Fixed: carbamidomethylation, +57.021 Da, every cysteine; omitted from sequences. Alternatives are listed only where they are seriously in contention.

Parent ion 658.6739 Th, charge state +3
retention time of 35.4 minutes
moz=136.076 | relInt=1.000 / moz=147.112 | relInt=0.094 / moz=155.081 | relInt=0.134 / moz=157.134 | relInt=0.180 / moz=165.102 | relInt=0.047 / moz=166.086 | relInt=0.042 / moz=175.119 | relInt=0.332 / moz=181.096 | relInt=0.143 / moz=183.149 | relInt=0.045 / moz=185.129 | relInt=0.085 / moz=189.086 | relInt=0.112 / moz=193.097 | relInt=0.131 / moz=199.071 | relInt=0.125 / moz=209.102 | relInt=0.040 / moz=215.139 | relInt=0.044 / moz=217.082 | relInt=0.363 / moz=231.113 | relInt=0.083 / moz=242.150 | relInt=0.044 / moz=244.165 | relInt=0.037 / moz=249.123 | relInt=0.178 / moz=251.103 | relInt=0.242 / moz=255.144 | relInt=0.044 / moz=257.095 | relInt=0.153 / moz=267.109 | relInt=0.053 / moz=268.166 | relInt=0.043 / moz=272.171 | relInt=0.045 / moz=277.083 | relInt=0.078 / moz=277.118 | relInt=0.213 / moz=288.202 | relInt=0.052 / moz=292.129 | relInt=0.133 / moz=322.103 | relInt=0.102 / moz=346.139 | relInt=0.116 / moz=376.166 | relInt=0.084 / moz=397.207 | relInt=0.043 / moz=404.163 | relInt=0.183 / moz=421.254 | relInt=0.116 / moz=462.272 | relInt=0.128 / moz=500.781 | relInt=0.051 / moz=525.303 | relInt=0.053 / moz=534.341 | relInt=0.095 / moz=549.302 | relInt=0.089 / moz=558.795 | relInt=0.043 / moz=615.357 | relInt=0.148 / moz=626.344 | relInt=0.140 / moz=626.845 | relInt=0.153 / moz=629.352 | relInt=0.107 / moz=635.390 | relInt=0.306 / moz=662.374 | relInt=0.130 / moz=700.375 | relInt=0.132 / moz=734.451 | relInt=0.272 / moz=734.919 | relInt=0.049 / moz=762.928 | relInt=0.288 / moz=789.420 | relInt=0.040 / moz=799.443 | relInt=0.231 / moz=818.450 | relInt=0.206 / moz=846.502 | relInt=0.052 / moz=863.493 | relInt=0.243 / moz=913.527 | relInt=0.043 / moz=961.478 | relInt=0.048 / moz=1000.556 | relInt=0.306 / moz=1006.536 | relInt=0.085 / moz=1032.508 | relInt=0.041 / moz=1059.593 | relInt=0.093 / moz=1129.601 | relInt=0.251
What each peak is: 136.076 is Y immonium, 155.081 is int GP, 175.119 is y_1, 215.139 is int TI, 267.109 is int EH, 268.166 is int GPL, 292.129 is int YQ, 322.103 is b_2, 421.254 is y_3, 500.781 is y_8^2, 534.341 is y_4, 629.352 is y_10^2, 635.390 is y_5, 734.451 is y_6, 762.928 is y_13^2, 818.450 is y_14-NH3^2, 863.493 is y_7, 1000.556 is y_8, 1129.601 is y_9
Interpretation: (+43.01)-DYQGPLKEHEVTIFVR (confident, 99%)
Modified residues: carbamylation on the N-terminus
Formula: C89H136N24O27
Calculated monoisotopic mass: 1973.0007 Da
Precursor error: -0.4 ppm
Protein match: ATP-citrate synthase (ACLY, P53396)
Residues: 363-378
Species: Homo sapiens
Order not fixed by the main ion series: D1-Y2, G4-L6, F14-V15

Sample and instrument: Organism(s): Homo sapiens. Recorded for this sample: material: lung tissue; clinical group: lung squamous cell carcinoma tumor; method: label-free LC-MS/MS, Q Exactive, basic reversed-phase fractionation; fraction: bRPLC fraction 08. The peptides result from digestion with trypsin. Which fragmentation method? HCD.